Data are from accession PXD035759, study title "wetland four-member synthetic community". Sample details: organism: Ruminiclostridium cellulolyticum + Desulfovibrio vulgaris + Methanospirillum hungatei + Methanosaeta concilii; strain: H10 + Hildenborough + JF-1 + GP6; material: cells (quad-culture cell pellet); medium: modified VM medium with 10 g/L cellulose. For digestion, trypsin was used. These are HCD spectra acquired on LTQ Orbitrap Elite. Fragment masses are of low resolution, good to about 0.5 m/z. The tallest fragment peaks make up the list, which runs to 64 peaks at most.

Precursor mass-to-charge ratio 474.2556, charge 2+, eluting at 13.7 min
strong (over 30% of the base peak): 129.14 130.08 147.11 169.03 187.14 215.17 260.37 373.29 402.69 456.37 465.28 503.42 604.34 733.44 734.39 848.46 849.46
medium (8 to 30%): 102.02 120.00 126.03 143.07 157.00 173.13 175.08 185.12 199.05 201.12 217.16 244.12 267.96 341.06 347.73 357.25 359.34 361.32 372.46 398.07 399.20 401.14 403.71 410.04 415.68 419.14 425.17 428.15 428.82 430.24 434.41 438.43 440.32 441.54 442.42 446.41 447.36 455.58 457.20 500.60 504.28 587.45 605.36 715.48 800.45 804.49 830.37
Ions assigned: 848.46 = y8, 215.17 = b2, 733.44 = y7, 147.11 = y1, 604.34 = y6, 187.14 = a2, 465.28 = precursor-H2O(2+), 129.14 = y1-H2O, 849.46 = y8+i, 260.37 = y2, 503.42 = y5, 359.34 = y3, 605.36 = y6+i, 446.41 = y4
First choice: VDETGSVIK
Certainty: firm
Competing matches: none close
Mods: none
Formula: C40H70N10O16
Theoretical neutral mass: 946.4971 Da
Share of listed intensity explained: 40%
Protein match: Penicillin-binding protein transpeptidase (Ccel_0478, B8I6G8)
Measured neutral mass: 946.497 Da
Cleavage: one end was not made by the enzyme